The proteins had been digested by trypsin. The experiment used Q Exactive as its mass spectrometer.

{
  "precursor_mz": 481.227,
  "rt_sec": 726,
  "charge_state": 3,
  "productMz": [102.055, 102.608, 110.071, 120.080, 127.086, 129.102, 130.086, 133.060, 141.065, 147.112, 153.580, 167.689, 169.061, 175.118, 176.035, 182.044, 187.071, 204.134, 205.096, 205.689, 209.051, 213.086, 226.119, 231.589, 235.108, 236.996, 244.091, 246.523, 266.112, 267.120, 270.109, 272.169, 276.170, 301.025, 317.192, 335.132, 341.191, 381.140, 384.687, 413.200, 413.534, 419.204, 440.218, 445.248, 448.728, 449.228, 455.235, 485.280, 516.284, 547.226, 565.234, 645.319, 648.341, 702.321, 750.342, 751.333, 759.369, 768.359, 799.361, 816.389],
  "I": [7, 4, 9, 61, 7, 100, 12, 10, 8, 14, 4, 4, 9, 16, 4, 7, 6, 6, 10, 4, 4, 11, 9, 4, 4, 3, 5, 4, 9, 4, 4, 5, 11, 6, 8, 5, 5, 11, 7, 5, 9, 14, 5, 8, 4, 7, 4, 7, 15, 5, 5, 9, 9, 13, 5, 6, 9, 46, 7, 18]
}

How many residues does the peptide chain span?
Number of residues: 13.

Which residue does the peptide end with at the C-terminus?
Residue: lysine (K).

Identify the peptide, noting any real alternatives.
{"EGPDFKPSENHGK": "99%"}

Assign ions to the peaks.
102.055 = a1+, 110.071 = imm. H, 120.080 = imm. F, 129.102 = y1-H2O+, 130.086 = y1-NH3+, 147.112 = y1+, 169.061 = b2-H2O+, 187.071 = b2+, 204.134 = y2+, 266.112 = b3-H2O+, 270.109 = internal-GPD, 341.191 = y3+, 381.140 = b4-H2O+, 384.687 = y7++, 419.204 = y11+++, 440.218 = y8-NH3++, 448.728 = y8++, 455.235 = y4+, 565.234 = internal-PSENH, 750.342 = y7-H2O+, 751.333 = y7-NH3+, 768.359 = y7+